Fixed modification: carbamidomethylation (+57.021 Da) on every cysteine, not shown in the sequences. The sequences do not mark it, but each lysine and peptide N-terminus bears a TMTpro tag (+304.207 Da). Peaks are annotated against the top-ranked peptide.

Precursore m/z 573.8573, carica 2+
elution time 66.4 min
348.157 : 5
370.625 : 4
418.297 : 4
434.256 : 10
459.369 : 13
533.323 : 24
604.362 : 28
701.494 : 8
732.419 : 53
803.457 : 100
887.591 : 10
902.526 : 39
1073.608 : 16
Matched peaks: 434.256 b(1), 533.323 b(2), 604.362 b(3), 732.419 b(4), 803.457 b(5), 902.526 b(6)
Sequence: EVAQAVLL, confident, 99%
Modified residues: only the fixed ones; Mass error: +1.7 ppm; Matched intensity: 81%; Protein match: Serine palmitoyltransferase 1 (SPTLC1, O15269); Protein positions: 466-473; Order not shown by the fragments: none

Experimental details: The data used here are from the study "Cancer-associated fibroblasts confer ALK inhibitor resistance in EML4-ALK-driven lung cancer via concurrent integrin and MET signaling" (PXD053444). The sample was sourced from Homo sapiens. enzyme=trypsin. Data acquired on Q Exactive.